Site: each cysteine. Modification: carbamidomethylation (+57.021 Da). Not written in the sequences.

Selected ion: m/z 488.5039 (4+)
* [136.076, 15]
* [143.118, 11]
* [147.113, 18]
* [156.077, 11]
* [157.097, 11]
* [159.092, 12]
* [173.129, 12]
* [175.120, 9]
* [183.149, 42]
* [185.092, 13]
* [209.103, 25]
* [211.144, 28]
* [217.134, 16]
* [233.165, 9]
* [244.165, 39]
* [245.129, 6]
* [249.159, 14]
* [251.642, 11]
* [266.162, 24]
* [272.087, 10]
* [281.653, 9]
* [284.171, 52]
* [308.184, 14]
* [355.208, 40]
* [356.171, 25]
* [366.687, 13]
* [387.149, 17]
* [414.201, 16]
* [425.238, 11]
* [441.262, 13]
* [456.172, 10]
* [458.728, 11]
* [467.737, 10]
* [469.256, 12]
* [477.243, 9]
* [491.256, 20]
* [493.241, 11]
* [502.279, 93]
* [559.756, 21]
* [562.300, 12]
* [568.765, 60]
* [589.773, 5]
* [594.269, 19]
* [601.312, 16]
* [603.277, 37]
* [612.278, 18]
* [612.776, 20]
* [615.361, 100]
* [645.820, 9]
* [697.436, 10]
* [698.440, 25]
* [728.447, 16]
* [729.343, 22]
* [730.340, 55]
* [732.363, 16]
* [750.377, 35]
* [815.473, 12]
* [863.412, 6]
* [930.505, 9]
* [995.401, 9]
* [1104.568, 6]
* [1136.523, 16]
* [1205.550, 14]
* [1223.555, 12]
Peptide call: PLVDHTSPSSDSLLFAHK
Assignment confidence: almost certain
Calculated mass: 1949.9847 Da | Error: +0.9 ppm | Matched intensity: 69% | Taxon: Homo sapiens | Precursor neutral mass: 1949.986 Da
Annotated peaks: 147.113 y1; 157.097 internal-SP-CO; 183.149 a2; 185.092 internal-SP; 209.103 internal-AH; 211.144 b2; 251.642 y4++; 266.162 y2-H2O; 281.653 b5++; 284.171 y2; 308.184 y5++; 355.208 y3; 356.171 internal-FAH; 366.687 b7-H2O++; 387.149 internal-PSSD; 425.238 b4; 458.728 b9-H2O++; 467.737 b9++; 469.256 internal-LFAH; 502.279 y4; 559.756 b11-H2O++; 562.300 b5; 568.765 b11++; 601.312 y11++; 603.277 b12-H2O++; 612.278 b12++; 612.776 b12++ iso1; 615.361 y5; 728.447 y6; 732.363 b7-H2O; 750.377 b7; 815.473 y7; 930.505 y8; 1104.568 y10; 1136.523 b11; 1205.550 b12-H2O; 1223.555 b12

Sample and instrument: The sample was taken from Homo sapiens. The sample: run type: fraction series; strain: Hep3B; material: cells; health: hepatocellular carcinoma; method: Q Exactive, data-dependent LC-MS/MS; fraction: fraction 11. Peptide fragmentation: HCD.